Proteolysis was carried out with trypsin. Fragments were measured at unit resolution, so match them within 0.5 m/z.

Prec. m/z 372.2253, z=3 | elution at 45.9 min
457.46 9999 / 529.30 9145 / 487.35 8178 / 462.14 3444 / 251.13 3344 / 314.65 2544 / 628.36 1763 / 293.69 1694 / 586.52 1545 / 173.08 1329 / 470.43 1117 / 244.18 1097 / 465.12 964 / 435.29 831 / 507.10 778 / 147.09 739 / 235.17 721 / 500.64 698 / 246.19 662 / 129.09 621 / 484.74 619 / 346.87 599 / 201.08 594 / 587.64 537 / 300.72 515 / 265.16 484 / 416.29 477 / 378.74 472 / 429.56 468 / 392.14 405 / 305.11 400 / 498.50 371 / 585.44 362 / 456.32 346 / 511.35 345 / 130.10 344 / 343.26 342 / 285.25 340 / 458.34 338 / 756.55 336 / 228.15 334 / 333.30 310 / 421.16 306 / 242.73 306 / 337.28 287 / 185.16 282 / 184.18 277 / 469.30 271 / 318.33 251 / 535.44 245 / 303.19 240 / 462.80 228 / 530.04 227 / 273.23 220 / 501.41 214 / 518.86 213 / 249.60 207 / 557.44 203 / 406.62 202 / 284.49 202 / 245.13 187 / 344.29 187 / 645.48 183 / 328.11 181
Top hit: KDWVVQIVK
Confidence in the match: 99%
Mods: none
Formula: C53H87N13O13
Precursor mass error: -0.5 ppm
Intensity explained: 47%
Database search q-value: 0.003
Measured neutral mass: 1113.654 Da
Order taken from the database: K1-W3
Peak assignments: 147.09 y1, 246.19 y2, 487.35 y4, 586.52 y5, 293.69 y5 2+, 343.26 y6 2+, 529.30 b4, 265.16 b4 2+, 628.36 b5, 314.65 b5 2+, 378.74 b6 2+, 435.29 b7 2+, 129.09 y1-H2O, 228.15 y2-H2O, 244.18 b2 or y4 2+, 587.64 y5 isotope